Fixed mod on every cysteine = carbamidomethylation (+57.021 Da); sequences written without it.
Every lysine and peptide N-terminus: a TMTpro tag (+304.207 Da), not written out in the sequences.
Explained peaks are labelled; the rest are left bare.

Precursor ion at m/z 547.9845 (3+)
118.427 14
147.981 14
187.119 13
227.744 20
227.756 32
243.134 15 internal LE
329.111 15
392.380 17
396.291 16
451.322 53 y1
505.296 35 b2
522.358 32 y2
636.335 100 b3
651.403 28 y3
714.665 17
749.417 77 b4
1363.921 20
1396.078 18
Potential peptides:
  AEMLLEEAK, confident, 99%
Modifications: only the fixed ones
Molecular formula: C60[13C]14H126N12[15N]4O22S
Precursor error: +0.7 ppm
Bond coverage: 6 of 8
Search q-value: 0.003
Protein: Laminin subunit beta-1 (LAMB1, P07942)
Neutral mass: 1640.932 Da
Stretches of unproven order: A1-E2, L5-E6

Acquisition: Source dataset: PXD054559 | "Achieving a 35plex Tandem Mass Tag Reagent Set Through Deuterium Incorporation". The sample analysed here came from Homo sapiens. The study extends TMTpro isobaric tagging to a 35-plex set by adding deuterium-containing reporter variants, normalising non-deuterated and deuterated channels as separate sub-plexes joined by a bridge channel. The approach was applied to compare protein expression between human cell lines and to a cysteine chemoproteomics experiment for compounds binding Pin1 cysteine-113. Sample conditions: material: cells. The protein sample was treated with trypsin for digestion. Fragmentation technique: HCD.